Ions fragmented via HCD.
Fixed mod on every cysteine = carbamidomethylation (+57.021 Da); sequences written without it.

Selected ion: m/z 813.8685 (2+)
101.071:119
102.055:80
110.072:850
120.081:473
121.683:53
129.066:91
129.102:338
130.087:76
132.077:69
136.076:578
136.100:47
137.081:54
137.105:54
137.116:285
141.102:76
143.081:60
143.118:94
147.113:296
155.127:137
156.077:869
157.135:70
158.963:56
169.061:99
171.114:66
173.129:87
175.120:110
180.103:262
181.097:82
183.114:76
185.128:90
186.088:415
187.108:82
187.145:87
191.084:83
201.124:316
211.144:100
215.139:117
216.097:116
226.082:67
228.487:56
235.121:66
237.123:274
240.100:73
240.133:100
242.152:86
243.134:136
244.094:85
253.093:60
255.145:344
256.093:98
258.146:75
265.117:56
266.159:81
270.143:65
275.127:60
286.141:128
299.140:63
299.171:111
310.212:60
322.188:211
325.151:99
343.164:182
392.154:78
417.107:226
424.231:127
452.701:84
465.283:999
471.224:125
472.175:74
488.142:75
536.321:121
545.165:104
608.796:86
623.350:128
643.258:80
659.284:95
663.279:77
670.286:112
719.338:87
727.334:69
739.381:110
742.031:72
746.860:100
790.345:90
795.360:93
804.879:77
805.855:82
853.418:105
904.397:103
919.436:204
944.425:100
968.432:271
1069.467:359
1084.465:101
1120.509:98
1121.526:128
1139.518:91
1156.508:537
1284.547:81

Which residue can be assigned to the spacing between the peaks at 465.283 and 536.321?
gap=71.038; residue=alanine (A); residue mass=71.037

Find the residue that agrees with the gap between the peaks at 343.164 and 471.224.
Gap: 128.060 | Match: glutamine (Q) | Residue mass: 128.059

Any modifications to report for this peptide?
Nope.

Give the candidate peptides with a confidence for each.
  GDIGQSTDDDSAPLVH, probability 0.99

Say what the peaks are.
156.077 is y1; 255.145 is y2; 465.283 is y4; 536.321 is y5; 623.350 is y6; 853.418 is y8; 968.432 is y9; 1069.467 is y10; 1156.508 is y11; 1284.547 is y12; 286.141 is b3; 343.164 is b4; 471.224 is b5; 719.338 is y14-NH3(2+); 325.151 is b4-H2O; 258.146 is a3; 299.171 is int. IGQ; 310.212 is int. PLV; 101.071 is imm. Q; 110.072 is imm. H